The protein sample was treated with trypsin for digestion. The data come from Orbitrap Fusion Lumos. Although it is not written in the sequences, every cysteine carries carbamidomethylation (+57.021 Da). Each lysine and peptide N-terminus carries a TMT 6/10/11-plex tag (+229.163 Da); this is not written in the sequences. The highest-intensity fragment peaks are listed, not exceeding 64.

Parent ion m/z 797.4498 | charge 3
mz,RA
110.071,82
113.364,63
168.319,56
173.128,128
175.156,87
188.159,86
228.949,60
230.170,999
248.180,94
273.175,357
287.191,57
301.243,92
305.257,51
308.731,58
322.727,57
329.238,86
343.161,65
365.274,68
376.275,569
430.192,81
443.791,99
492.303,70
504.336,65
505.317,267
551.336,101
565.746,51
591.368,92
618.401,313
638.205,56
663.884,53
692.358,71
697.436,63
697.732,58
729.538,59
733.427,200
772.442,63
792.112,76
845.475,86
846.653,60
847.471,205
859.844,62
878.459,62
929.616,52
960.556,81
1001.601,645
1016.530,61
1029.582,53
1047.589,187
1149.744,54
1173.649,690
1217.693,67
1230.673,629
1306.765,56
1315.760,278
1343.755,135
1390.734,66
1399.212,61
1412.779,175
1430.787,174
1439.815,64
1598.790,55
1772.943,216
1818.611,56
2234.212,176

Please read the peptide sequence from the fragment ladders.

Precursor neutral mass is 2389.328 Da (m/z 797.4498, charge state 3+).

y series | from C-terminus | start H2O + H+ (19.018):
y1 376.275: +357.257 = K(+229.16)
y2 505.317: +129.042 = E
y3 618.401: +113.084 = L/I
y4 733.427: +115.026 = D
y5 847.471: +114.044 = N
y6 960.556: +113.085 = L/I
y7 1047.589: +87.033 = S
y9 1217.693: +170.104 = a gap that could be A + V, or G + L/I
Going from the last y ion to the whole peptide (MH+): 1172.64 = a stretch that the mass alone does not identify

Reading the b ions from the N-terminus, with a proton (1.007) as the start:
b1 287.191: +286.184 = G with the terminal +229.16
b(n) 1001.601: +714.410 = a stretch that the mass alone does not identify
b(n) 1173.649: +172.048 = a gap that could be D + G
b(n) 1230.673: +57.024 = G
b(n) 1343.755: +113.082 = L/I
b(n) 1430.787: +87.032 = S
b(n) 1772.943: +342.156 = a stretch that the mass alone does not identify
What remains between the final b ion and the whole peptide (MH+, less water)? 599.38 = a stretch that the mass alone does not identify

Partial sequence: G(714.410 Da)(172.048 Da)GLSLNDLEK. I and L are not distinguished.

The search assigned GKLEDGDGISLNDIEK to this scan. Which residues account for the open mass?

- K(+229.16)LED: calculated 714.411, observed 714.410
- GD: calculated 172.048, observed 172.048
Calculated mass 2389.331 Da; observed 2389.328 Da.

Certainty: secure
Peaks accounted for: 230.170 (tag ion) | 1173.649 (b7) | 1001.601 (b5) | 1230.673 (b8) | 376.275 (y1) | 618.401 (y3) | 1315.760 (a9) | 505.317 (y2) | 1772.943 (b13) | 847.471 (y5) | 733.427 (y4) | 1047.589 (y7) | 1412.779 (b10-H2O) | 1430.787 (b10) | 1343.755 (b9) | 443.791 (b4 2+) | 960.556 (y6) | 430.192 (internal-SLND) | 492.303 (b5-H2O 2+) | 1217.693 (y9) | 343.161 (internal-LND) | 772.442 (b11 2+) | 878.459 (b13-NH3 2+) | 729.538 (a3) | 322.727 (b2 2+) | 287.191 (b1) | 1029.582 (y7-H2O)